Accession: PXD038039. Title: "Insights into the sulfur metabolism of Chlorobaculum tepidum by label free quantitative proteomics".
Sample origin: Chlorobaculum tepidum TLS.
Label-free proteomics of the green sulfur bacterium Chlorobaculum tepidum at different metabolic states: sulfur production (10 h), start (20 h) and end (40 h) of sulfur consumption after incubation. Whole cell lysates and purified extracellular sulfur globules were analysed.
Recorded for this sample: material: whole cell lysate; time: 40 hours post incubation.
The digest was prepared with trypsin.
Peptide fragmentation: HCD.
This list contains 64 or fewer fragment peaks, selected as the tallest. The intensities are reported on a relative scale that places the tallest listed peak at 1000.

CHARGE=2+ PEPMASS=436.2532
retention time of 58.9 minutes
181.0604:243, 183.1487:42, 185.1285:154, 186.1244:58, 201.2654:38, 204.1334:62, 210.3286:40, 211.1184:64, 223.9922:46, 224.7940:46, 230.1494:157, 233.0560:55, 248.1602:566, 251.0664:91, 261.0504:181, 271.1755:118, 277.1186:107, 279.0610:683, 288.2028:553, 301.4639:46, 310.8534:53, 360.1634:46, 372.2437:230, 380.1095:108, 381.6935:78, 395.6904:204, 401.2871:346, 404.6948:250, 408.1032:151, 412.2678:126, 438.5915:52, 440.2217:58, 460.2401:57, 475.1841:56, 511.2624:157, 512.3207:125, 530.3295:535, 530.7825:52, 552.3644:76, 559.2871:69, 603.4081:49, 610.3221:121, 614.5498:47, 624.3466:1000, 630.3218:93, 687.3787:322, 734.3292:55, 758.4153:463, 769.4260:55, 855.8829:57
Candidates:
1. LAARPDTK (prob. 0.95)
Theoretical neutral mass: 870.4923 Da
Error: -0.5 ppm
Intensity explained: 34%
Cleavages seen: 4 of 7
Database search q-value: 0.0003
Protein match: Lipid-A-disaccharide synthase (lpxB, Q8KFP2)
Protein positions: 28-35
Taxon: Chlorobaculum tepidum
Neutral mass: 870.492 Da
Termini: one end was not made by the enzyme
Order taken from the database: A3-R4, P5-D6, T7-K8
Marked peaks:
185.13: b2
230.15: y2-H2O
248.16: y2
412.27: b4
440.22: int. ARPD
460.24: y4
624.35: b6
687.38: y6
758.42: y7